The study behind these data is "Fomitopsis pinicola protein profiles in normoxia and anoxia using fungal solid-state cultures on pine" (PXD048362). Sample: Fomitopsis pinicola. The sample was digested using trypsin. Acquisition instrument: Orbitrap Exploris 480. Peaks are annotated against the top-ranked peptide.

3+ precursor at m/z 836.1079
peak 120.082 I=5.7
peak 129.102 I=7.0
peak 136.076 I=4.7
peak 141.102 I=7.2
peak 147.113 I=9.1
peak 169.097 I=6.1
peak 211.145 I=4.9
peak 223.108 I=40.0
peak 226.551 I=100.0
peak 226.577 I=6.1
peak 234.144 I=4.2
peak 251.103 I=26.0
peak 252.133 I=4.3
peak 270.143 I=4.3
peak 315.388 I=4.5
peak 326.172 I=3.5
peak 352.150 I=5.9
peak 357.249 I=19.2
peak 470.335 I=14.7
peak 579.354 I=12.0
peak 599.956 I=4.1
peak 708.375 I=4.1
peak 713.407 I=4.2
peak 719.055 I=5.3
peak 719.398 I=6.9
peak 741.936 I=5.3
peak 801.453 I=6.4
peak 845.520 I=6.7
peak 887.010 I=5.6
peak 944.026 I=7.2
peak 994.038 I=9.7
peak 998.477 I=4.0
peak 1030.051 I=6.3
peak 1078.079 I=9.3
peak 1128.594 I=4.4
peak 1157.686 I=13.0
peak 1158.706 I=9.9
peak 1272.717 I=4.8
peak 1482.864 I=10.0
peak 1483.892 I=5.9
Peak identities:
- y1 +K, 147.113
- y3 +PL, 357.249
- y4 +L, 470.335
- y7 +FID, 845.520
- y10 +PSK, 1157.686
- y10++, 579.354
- y11 +D, 1272.717
- y13 +PL, 1482.864
- y13++, 741.936
- y18++, 994.038
- y20++ +PA, 1078.079
- y21++ +T, 1128.594
- b2 +SY, 251.103
- b3 +T, 352.150
- y1-H2O, 129.102
- a2, 223.108
- internal PA-CO, 141.102
- internal PA, 169.097
- internal PL, 211.145
- internal TPA-H2O, 252.133
- internal TPA, 270.143
- internal PLD, 326.172
- imm. F, 120.082
- imm. Y, 136.076
Candidate: SYTPATNTTSPLDPSKFIDLPLK, probability 90%
Theoretical neutral mass: 2505.3003 Da
Precursor error: +0.6 ppm
Explained intensity: 56%
Bonds covered: 10 of 22
Measured neutral mass: 2505.302 Da
Order not shown by the fragments: S1-Y2, P4-A5, T6-S10, P11-L12, P14-K16, F17-D19, P21-L22